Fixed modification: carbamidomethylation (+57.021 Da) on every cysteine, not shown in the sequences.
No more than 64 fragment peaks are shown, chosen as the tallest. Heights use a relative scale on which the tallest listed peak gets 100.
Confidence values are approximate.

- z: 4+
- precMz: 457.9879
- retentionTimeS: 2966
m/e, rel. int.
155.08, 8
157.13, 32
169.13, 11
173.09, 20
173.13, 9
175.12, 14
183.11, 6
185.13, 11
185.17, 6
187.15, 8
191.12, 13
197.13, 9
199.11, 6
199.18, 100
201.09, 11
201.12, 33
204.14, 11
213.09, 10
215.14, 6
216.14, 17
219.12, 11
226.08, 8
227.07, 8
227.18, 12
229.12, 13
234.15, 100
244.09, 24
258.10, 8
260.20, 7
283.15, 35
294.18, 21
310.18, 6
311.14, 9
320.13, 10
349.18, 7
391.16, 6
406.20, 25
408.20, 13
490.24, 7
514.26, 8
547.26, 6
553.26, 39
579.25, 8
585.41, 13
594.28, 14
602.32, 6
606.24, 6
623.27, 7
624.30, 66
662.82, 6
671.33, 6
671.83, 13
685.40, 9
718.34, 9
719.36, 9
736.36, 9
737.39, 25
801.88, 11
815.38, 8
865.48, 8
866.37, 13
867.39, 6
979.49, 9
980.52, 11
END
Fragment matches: 234.15: y(2) +SK | 349.18: y(3) +D | 406.20: y(4) +G | 553.26: y(5) +F | 624.30: y(6) +A | 737.39: y(7) +I | 865.48: y(8) +K | 980.52: y(9) +N[+0.9840] | 801.88: y(14)²⁺ | 227.18: b(2) +LI | 216.14: y(2)-H2O | 671.33: y(12)-H2O²⁺ | 671.83: y(12)-NH3²⁺ | 199.18: a(2) | 157.13: internal-IA-CO | 185.13: internal-IA | 191.12: internal-AF-CO | 201.12: internal-ID-CO | 219.12: internal-AF | 229.12: internal-ID | 244.09: internal-DQ | 320.13: internal-FGD | 391.16: internal-AFGD
Rank 1: LIDQQNHN[+0.9840]KIAFGDSK
Probability: 55%
Other possibilities: LIDQQN[+0.9840]HNKIAFGDSK (confidence 25%); LIDQ[+0.9840]QNHNKIAFGDSK (confidence 5%); LIDQQ[+0.9840]NHNKIAFGDSK (confidence 5%)
Precursor neutral mass: 1827.922 Da

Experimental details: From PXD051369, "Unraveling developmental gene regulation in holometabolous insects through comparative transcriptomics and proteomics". Sample origin: Bombyx mori. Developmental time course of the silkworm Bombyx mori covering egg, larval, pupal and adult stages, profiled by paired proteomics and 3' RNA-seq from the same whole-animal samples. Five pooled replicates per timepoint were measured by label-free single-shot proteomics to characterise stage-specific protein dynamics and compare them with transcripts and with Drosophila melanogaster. Conditions of this sample: material: whole animal; time: egg, freshly laid (white); stage: egg. Enzyme: trypsin. Instrument = Orbitrap Exploris 480; fragmentation = HCD.